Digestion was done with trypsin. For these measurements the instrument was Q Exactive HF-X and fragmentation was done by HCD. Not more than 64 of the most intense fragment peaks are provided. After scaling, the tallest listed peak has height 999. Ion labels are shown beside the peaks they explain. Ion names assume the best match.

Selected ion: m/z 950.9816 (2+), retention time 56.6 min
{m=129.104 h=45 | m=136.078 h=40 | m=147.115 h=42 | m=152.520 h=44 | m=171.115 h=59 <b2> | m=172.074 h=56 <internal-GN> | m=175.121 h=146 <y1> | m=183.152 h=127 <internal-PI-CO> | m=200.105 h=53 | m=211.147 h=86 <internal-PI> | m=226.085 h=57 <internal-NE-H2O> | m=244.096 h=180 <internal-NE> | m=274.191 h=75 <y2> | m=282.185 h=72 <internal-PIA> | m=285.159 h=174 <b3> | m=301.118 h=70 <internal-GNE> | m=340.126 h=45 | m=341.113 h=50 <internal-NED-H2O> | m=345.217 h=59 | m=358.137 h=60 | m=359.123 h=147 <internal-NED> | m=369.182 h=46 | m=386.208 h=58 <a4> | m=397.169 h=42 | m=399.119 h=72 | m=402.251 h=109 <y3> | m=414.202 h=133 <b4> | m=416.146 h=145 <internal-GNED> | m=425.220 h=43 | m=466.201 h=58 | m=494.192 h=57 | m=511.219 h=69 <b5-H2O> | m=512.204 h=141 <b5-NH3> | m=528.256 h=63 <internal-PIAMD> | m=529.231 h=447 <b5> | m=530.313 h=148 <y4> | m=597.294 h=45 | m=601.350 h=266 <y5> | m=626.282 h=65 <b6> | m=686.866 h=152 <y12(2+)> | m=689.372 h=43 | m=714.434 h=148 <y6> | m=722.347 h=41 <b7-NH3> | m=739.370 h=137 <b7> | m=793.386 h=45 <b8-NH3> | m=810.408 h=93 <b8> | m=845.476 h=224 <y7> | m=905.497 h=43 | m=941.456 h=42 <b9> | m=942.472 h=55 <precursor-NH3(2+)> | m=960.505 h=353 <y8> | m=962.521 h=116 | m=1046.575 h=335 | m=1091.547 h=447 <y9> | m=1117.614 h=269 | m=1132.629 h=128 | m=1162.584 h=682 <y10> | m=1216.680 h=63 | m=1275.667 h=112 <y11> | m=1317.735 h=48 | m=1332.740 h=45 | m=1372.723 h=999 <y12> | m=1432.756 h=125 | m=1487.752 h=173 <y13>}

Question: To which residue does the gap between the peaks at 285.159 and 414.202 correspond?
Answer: A residue mass of 129.043, that of glutamate (E), matches the observed gap of 129.043.

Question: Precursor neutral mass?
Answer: Multiplying (m/z − 1.00728) by 2 gives a neutral mass of 1899.949 Da.

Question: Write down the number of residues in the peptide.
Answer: Residues: 17.

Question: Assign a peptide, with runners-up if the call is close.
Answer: LGNEDPIAMDMLAQQVR
P(correct): 99%
Probable co-eluting peptide: AQVAAESLGLGSVTMAGALR/2 at m/z 951.52, with b2 (200.11); y9 (905.50); y10 (962.52); y12 (1132.63); y14 (1332.74)